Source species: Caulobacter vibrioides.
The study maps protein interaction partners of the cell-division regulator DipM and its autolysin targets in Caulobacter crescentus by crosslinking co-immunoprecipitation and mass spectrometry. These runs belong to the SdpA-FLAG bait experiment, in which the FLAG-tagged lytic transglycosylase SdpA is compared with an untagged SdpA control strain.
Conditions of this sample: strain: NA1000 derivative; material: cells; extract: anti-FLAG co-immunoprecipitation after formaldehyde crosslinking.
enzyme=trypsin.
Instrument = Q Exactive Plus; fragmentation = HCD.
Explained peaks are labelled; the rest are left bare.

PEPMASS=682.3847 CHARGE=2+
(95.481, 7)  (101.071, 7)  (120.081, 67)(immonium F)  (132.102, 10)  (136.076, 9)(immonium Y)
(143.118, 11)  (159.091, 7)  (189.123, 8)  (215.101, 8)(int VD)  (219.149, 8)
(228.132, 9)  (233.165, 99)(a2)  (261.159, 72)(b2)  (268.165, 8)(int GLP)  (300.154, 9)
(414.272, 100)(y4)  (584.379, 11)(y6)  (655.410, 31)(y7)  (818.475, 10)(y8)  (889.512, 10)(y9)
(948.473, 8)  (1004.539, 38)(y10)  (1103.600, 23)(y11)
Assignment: LFVDAYAGLPGLK, very strong, 99%
Molecular formula: C66H102N14O17; Calculated monoisotopic mass: 1362.7547 Da; Error: +0.1 ppm; Matched intensity: 85%; Observed mass: 1362.755 Da